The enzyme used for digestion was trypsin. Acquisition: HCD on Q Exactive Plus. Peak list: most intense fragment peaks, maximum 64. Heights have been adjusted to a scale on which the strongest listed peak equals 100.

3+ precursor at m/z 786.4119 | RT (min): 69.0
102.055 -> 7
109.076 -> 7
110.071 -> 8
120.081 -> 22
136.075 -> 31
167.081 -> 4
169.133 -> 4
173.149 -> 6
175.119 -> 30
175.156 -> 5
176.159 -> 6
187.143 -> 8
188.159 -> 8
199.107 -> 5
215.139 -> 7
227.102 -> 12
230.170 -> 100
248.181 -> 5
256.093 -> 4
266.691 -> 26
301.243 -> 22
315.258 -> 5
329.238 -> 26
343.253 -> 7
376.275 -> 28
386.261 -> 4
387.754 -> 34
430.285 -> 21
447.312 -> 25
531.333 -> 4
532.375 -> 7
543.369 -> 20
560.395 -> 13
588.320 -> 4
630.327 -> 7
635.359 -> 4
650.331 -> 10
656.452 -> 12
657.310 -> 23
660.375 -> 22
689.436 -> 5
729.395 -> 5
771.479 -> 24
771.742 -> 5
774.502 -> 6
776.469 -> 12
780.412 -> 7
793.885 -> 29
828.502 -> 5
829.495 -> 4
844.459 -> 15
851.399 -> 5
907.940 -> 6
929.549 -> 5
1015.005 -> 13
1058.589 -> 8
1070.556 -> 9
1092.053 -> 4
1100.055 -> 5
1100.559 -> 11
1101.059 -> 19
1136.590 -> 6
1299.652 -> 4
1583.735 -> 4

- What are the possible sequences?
  1. [+229.1629]-VTLLDGTEYSC[+57.0215]DLEK[+229.1629]R (99%)

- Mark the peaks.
  175.119 → y1
532.375 → y2
266.691 → y2(2+)
774.502 → y4
387.754 → y4(2+)
1136.590 → y7
1299.652 → y8
650.331 → y8(2+)
793.885 → y11(2+)
851.399 → y12(2+)
907.940 → y13(2+)
1015.005 → y15(2+)
329.238 → b1
430.285 → b2
543.369 → b3
656.452 → b4
771.479 → b5
828.502 → b6
929.549 → b7
1058.589 → b8
1583.735 → b12
301.243 → a1
780.412 → precursor-18(3+)
187.143 → int TL-28
215.139 → int TL
102.055 → imm. E
136.075 → imm. Y
230.170 → intact tag

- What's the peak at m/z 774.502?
  The identity of the m/z 774.502 peak is y4: the last 4 residues (LEKR), charge 1+.

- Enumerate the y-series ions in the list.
  y1, y2, y4, y7, y8, y11, y12, y13 and y15.